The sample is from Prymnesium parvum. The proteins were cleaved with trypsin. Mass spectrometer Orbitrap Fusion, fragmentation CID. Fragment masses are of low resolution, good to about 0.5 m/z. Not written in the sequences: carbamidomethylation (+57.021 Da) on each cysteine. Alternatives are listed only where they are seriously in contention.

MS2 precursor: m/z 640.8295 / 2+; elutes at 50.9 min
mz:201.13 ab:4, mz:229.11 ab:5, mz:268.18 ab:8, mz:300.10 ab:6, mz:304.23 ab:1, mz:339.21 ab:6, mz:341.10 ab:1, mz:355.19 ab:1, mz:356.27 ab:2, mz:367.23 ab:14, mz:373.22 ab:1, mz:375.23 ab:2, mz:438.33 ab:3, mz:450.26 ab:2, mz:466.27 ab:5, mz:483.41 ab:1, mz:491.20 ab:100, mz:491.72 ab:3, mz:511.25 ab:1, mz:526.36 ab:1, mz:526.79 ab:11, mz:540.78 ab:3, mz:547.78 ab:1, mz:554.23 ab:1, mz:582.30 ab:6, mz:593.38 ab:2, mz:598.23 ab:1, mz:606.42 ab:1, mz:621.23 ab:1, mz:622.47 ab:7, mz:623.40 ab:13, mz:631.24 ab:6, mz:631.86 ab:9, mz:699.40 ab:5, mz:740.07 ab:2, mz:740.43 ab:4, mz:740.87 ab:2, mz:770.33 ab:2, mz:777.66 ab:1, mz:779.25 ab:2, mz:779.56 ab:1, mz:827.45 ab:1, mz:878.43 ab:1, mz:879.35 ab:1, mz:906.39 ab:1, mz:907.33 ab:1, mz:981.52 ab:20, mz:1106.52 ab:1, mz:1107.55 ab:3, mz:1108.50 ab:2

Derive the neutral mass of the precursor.
The value is 1279.644 Da, the product of (m/z − 1.00728) and 2.

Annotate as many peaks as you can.
491.20 is y11²⁺, 981.52 is y11, 526.79 is y12²⁺, 631.86 is precursor-H2O²⁺, 582.30 is b7, 300.10 is b3, 699.40 is y7, 229.11 is b2, 201.13 is a2, 375.23 is y3, 1106.52 is b13

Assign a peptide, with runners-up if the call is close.
DLAPGGAGPVAAER
Est. probability: 0.99